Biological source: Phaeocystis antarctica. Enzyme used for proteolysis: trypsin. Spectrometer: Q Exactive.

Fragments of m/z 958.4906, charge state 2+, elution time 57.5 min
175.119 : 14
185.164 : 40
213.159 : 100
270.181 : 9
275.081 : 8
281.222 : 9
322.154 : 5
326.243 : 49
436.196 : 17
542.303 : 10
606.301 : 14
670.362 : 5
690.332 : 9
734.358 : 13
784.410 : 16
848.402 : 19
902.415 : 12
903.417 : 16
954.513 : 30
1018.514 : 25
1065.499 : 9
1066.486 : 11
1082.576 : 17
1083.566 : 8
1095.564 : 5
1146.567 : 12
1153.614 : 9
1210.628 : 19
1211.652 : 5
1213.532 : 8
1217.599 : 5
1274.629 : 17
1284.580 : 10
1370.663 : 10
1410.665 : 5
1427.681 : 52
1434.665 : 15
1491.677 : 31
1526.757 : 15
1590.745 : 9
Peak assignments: 213.159 is b2 | 1427.681 is y14-CH4SO | 326.243 is b3 | 185.164 is a2 | 1491.677 is y14 | 954.513 is y9-CH4SO | 1018.514 is y9 | 848.402 is y7 | 1210.628 is y12-CH4SO | 1274.629 is y12 | 436.196 is y3 | 784.410 is y7-CH4SO | 1434.665 is y13 | 606.301 is y5 | 175.119 is y1 | 734.358 is y6 | 1146.567 is y10 | 542.303 is y5-CH4SO | 1370.663 is y13-CH4SO | 1590.745 is y15 | 270.181 is IVG internal | 275.081 is GC(cam)G internal | 322.154 is y2 | 1217.599 is y11 | 670.362 is y6-CH4SO
Call: IVIVGC(cam)GAQGLNQGLNM(ox)R [probable]
Elemental formula: C79H138N26O25S2
Monoisotopic mass: 1914.9768 Da
Error: -5.3 ppm
Cleavages seen: 14 of 17
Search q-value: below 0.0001
Protein match: Acetohydroxy-acid reductoisomerase (PANT1444_LOCUS11805, A0A7S0ERF5)
Taxon: Phaeocystis antarctica